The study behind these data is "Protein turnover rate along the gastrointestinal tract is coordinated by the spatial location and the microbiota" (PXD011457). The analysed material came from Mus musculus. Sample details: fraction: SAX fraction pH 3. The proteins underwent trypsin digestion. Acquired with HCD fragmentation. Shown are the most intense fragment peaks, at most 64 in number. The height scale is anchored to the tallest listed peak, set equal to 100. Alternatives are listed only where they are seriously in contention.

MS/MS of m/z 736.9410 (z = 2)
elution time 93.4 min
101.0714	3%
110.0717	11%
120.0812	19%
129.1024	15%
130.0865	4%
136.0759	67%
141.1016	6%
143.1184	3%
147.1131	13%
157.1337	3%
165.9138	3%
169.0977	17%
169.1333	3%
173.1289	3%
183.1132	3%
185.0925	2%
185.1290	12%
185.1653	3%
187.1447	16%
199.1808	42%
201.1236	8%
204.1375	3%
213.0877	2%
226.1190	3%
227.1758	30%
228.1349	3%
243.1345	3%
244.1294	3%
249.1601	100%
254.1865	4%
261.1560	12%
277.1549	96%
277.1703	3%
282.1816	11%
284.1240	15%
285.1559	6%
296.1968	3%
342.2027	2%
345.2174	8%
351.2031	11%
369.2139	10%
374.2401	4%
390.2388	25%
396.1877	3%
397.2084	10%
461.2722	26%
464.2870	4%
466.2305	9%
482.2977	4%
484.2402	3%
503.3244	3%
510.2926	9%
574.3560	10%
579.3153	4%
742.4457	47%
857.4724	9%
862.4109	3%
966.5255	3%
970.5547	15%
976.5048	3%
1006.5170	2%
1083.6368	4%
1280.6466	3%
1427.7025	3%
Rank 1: YIIILDPAISINK [firm, 99%]
Chemical formula: C70H117N15O19 | Theoretical neutral mass: 1471.8650 Da | Bond coverage: 10 of 12 | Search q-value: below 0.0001 | Precursor neutral mass: 1471.867 Da | Order not shown by the fragments: Y1-I2, P7-A8
Labelled peaks: 147.1131 y1; 261.1560 y2; 374.2401 y3; 461.2722 y4; 574.3560 y5; 742.4457 y7; 857.4724 y8; 970.5547 y9; 1083.6368 y10; 277.1549 b2; 390.2388 b3; 503.3244 b4; 129.1024 y1-H2O; 130.0865 y1-NH3; 244.1294 y2-NH3; 249.1601 a2; 141.1016 int(PA-CO); 157.1337 int(AI-CO); 169.0977 int(PA); 173.1289 int(IS-CO); 183.1132 int(IS-H2O); 185.0925 int(DP-CO); 185.1290 int(AI); 199.1808 int(II-CO); 201.1236 int(IS); 213.0877 int(DP); 227.1758 int(II); 228.1349 int(IN); 282.1816 int(PAI); 284.1240 int(DPA); 342.2027 int(ILD); 369.2139 int(PAIS); 397.2084 int(LDPA); 482.2977 int(PAISI); 136.0759 immonium Y